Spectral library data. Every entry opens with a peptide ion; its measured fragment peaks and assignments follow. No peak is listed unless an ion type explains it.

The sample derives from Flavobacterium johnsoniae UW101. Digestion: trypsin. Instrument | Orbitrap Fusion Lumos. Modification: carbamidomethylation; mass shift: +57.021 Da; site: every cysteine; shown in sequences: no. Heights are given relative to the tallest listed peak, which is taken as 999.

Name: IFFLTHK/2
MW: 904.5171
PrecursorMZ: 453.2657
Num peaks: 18
110.071 167 Imm-H
120.080 646 Imm-F
129.102 62 y1-H2O
147.113 89 y1
211.119 58 int TH-CO
233.165 999 a2
239.114 306 int TH
261.160 225 b2
266.161 244 y2-H2O
267.149 82 y2-NH3
284.172 490 y2
295.143 106 int FF
385.220 325 y3
498.305 162 y4
499.267 115 int FLTH
627.360 140 y5-H2O
645.372 783 y5
792.439 461 y6
Match confidence: very strong